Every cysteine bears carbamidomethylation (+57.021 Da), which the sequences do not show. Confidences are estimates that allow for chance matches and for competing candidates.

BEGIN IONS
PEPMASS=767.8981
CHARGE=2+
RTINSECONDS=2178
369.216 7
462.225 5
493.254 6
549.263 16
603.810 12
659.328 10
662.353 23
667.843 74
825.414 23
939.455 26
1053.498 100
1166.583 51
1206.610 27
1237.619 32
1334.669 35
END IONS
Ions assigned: 462.225: y4 | 549.263: y5 +S | 662.353: y6 +L | 825.414: y7 +Y | 939.455: y8 +N | 1053.498: y9 +N | 1166.583: y10 +I | 1237.619: y11 +A | 1334.669: y12 +P | 667.843: y12++ | 369.216: b4 | 659.328: y12-NH3++
Shortlist: {"LSPAINNYLSEASR": "confident"}
Modified residues: none | Molecular formula: C66H107N19O23 | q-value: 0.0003 | Neutral mass: 1533.782 Da | Residues the ladder does not order: L1-S2, E11-R14

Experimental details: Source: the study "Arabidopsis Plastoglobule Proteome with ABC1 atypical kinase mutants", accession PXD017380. Biological source: Arabidopsis thaliana. The study asks how loss of ABC1 atypical kinases changes the protein composition of chloroplast plastoglobules and thylakoids in Arabidopsis. Wild type and null mutants abc1k1, abc1k3 and abc1k6 were grown on soil, and plastoglobule and thylakoid proteins were separated on two gels (biological replicates). Each lane was cut into gel slices and analysed by label-free LC-MS/MS. Sample conditions: strain: Col-0; time: 2.5 weeks growth; medium: soil, 16 hour photoperiod. The proteins had been digested by trypsin. Spectra were acquired on Q Exactive.